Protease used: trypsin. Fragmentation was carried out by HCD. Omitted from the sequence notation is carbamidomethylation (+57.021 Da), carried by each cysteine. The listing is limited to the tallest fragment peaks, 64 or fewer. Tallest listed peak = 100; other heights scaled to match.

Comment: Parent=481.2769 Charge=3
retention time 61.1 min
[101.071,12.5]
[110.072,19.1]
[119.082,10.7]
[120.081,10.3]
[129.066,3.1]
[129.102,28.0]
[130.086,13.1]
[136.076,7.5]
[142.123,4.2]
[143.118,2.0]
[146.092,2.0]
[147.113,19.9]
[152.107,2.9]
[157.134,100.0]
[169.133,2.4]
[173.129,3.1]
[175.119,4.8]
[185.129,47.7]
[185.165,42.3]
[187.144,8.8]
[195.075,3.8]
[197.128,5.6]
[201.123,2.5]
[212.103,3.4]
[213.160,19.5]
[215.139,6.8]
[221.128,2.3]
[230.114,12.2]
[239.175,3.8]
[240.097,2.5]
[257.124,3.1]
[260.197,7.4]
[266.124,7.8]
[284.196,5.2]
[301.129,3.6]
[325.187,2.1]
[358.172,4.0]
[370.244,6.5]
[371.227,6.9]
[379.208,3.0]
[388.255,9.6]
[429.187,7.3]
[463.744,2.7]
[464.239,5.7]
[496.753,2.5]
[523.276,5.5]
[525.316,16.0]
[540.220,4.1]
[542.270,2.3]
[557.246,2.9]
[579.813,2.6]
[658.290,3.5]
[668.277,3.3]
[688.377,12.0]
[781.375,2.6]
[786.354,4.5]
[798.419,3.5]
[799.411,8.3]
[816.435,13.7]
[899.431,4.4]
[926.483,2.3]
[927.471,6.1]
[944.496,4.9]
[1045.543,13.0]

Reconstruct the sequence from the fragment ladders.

For precursor m/z 481.2769 and charge 3+: neutral mass 1440.809 Da.

Here is the y series, read from the C-terminus and starting from water plus a proton (19.018):
y1 147.113: +128.095 = K
y2 260.197: +113.084 = L/I
y3 388.255: +128.058 = Q
y4 525.316: +137.061 = H
y5 688.377: +163.061 = Y
y6 816.435: +128.058 = Q
y7 944.496: +128.061 = Q
y8 1045.543: +101.047 = T
MH+ minus the last y ion: 396.27 = unidentified residues

b series, read from the N-terminus, starting from a proton (1.007):
b2 185.129: +184.122 = a gap that fits A + L/I (order open)
b3 284.196: +99.067 = V

Across the two ladders, b 284.196 to the complement of y 1045.543: 113.08 = L/I

So far the sequence reads [184.122 Da]VLTQQYHQLK, with masses in place of the unread parts. L is written for L/I.

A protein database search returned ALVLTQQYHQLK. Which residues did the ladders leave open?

AL weighs 184.121, for the gap of 184.122.
The peptide's calculated mass is 1440.809 Da.

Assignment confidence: confident
Ions assigned: a2 (157.13), b2 (185.13), internal LV-CO (185.17), y1-H2O (129.10), y1 (147.11), internal LV (213.16), immonium H (110.07), y4 (525.32), y6 (816.44), y1-NH3 (130.09), y8 (1045.54), immonium Q (101.07), internal TQ (230.11), y5 (688.38), y3 (388.26), internal LT-CO (187.14), y6-NH3 (799.41), internal HQ (266.12), immonium Y (136.08), y2 (260.20), internal QYH (429.19), y3-NH3 (371.23), internal LT (215.14), y3-H2O (370.24), y7-NH3 (927.47), y7-NH3++ (464.24), internal LT-H2O (197.13), y8++ (523.28), b3 (284.20), y7 (944.50), internal TQQ (358.17), internal YH (301.13), internal TQ-H2O (212.10), internal QQ (257.12), internal HQL (379.21), internal QQYH (557.25), y9++ (579.81), internal YHQL (542.27)